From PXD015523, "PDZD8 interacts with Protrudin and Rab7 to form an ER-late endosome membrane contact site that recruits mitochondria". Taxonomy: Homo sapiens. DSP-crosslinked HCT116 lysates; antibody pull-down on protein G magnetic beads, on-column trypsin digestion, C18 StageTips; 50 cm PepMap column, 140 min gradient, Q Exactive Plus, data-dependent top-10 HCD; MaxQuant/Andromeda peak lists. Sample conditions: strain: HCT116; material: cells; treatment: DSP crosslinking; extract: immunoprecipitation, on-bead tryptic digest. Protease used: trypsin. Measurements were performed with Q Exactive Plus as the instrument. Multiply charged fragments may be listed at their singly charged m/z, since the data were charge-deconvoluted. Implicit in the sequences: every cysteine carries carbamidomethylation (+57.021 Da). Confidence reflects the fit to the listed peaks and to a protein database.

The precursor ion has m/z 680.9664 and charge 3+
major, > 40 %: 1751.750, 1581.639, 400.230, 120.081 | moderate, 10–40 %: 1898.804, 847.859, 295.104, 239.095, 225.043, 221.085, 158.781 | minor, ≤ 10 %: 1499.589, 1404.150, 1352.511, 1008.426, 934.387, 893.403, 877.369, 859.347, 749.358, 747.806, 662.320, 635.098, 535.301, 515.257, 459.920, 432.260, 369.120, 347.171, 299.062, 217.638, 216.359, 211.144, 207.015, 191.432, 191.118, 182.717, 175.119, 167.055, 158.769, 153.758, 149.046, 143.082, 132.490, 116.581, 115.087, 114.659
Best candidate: AAFGISDSYVDGSSFDPQR, carrying a sodium ion in place of a proton (+21.982 Da) at an undetermined site
Certainty: fairly confident
Lower-ranked matches: n/a
Protein match: Serine/arginine repetitive matrix protein 2 (SRRM2, Q9UQ35); Residues: 137-155; Taxon: Homo sapiens; Precursor neutral mass: 2039.877 Da
Matched peaks:
1581.639: y14
1751.750: y16
400.230: y3
120.081: imm(F)
1898.804: y17
847.859: y15++
143.082: b2
662.320: y5
515.257: y4
115.087: a2
893.403: y8
347.171: b4
1008.426: y9
749.358: y6
747.806: y13++
175.119: y1
934.387: b9